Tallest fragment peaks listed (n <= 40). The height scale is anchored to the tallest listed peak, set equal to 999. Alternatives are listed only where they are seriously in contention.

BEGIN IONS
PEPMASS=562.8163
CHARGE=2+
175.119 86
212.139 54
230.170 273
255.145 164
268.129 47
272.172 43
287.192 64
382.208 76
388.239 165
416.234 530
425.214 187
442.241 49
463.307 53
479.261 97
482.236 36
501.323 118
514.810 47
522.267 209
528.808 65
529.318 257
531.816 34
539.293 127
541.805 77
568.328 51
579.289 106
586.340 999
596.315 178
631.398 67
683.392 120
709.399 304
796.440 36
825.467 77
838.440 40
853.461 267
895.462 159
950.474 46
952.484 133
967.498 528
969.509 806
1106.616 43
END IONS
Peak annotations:
| m/z | ion |
|---|---|
| 175.119 | y1 +R |
| 272.172 | y2 +P |
| 442.241 | y4 +P(+15.99)G |
| 539.293 | y5 +P |
| 596.315 | y6 +G |
| 709.399 | y7 +I |
| 838.440 | y8 +E |
| 287.192 | b1 +(+229.16)-G |
| 416.234 | b2 +E |
| 529.318 | b3 +I |
| 586.340 | b4 +G |
| 683.392 | b5 +P |
| 796.440 | b6 +P(+15.99) |
| 853.461 | b7 +G |
| 255.145 | y2-17 |
| 425.214 | y4-17 |
| 522.267 | y5-17 |
| 579.289 | y6-17 |
| 568.328 | b4-18 |
| 388.239 | a2 |
| 501.323 | a3 |
| 825.467 | a7 |
| 268.129 | int. GPP(+15.99) |
| 230.170 | whole tag |
Putative peptide: (+229.16)-GEIGPP(+15.99)GPR
Match confidence: 90%
Alternatives: none
Molecular formula: C46[13C]4H82N13[15N]O15; Theoretical neutral mass: 1123.6189 Da; Bond coverage: 8 of 8; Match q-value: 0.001; Source protein: Collagen alpha-1(V) chain (Col5a1, O88207); Species: Mus musculus; Precursor neutral mass: 1123.618 Da; Order not fixed by the main ion series: none

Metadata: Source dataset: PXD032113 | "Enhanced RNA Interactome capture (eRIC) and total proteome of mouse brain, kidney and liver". Sample: Mus musculus. Conditions of this sample: strain: C57BL/6J; genotype: wild type. Enzymatic digestion was performed using trypsin. The instrument was Orbitrap Fusion Lumos.